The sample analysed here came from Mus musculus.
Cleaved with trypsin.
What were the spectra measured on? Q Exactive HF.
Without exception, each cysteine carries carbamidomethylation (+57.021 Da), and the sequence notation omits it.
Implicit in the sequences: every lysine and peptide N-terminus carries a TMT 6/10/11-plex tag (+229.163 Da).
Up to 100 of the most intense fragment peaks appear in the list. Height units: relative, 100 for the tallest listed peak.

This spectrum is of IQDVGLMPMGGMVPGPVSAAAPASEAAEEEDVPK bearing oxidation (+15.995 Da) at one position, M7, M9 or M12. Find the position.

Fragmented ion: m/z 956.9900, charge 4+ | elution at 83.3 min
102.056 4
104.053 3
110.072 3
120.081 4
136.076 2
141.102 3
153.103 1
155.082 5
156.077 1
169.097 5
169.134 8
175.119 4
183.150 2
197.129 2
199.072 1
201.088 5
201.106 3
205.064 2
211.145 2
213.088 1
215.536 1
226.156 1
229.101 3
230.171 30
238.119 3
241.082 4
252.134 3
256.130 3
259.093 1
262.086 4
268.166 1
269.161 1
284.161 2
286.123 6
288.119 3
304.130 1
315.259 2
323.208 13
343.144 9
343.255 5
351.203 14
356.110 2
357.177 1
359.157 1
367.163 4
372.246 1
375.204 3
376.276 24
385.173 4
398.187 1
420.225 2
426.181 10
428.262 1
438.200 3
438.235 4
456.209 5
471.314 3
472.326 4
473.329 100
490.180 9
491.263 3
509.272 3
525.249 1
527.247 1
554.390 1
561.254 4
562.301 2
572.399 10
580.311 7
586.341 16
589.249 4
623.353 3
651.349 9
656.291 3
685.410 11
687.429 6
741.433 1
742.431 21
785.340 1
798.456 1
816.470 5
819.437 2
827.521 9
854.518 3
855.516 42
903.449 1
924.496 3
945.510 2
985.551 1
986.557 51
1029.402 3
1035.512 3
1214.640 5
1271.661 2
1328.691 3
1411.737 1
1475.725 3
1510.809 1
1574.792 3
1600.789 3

IQDVGLMPMGGM(ox)VPGPVSAAAPASEAAEEEDVPK, with M12 as the site. The ion evidence from b9 at 1214.640, b10 at 1271.661 and b11 at 1328.691 matches a modified M12 and not a modification on M9. Judged by b7 at 986.557, b9 at 1214.640 and b11 at 1328.691, the fit is to M12 and not to M7.

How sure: 98%
Annotated peaks:
y1: 376.276
y2: 473.329
y3: 572.399
y4: 687.429
y5: 816.470
y6: 945.510
y13: 1600.789
b1: 343.255
b2: 471.314
b3: 586.341
b4: 685.410
b5: 742.431
b6: 855.516
b7: 986.557
b9: 1214.640
b10: 1271.661
b11: 1328.691
b12: 1475.725
b13: 1574.792
y3-18: 554.390
y5-18: 798.456
b12-64: 1411.737
b13-64: 1510.809
a1: 315.259
a6: 827.521
AP-28 internal: 141.102
PG internal: 155.082
AP internal: 169.097
VP-28 internal: 169.134
VP internal: 197.129
EA internal: 201.088
MP-28 internal: 201.106
GM(ox) internal: 205.064
MP internal: 229.101
PAS-18 internal: 238.119
EE-18 internal: 241.082
PGP internal: 252.134
PAS internal: 256.130
EE internal: 259.093
GGM(ox) internal: 262.086
PVS internal: 284.161
PMG internal: 286.123
ASE internal: 288.119
PMGG internal: 343.144
VPGP internal: 351.203
ASEA internal: 359.157
PASE internal: 385.173
PGPVS internal: 438.235
PASEA internal: 456.209
PMGGM(ox) internal: 490.180
PGPVSA internal: 509.272
PASEAA internal: 527.247
PMGGM(ox)V internal: 589.249
imm(E): 102.056
imm(M): 104.053
intact tag: 230.171